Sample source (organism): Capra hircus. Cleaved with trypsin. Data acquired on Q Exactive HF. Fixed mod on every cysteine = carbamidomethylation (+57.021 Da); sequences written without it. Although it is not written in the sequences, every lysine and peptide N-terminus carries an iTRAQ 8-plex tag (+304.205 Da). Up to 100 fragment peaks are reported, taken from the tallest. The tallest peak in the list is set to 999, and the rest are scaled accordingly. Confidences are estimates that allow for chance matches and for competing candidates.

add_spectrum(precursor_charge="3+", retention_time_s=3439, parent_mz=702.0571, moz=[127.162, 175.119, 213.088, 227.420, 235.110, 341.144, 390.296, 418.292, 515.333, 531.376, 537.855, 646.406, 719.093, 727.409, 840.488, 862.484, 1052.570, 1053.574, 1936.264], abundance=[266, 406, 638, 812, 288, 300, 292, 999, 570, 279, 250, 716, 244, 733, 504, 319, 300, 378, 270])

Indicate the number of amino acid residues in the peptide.
The peptide is 16 residues long.

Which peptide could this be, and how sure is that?
ILDFSATPDLPDQVLR (secure)

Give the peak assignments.
y1	175.119
internal PD	213.088
internal PDQ	341.144
a1	390.296
b1	418.292
y4	515.333
b2	531.376
b3	646.406
y6	727.409
y7	840.488
b5-H2O	862.484
y9	1052.570
y9 M+1	1053.574

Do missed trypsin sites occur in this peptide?
None.

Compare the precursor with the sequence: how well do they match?
theoretical_mz=702.0579; error=-1.1 ppm.

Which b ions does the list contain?
b1, b2 and b3.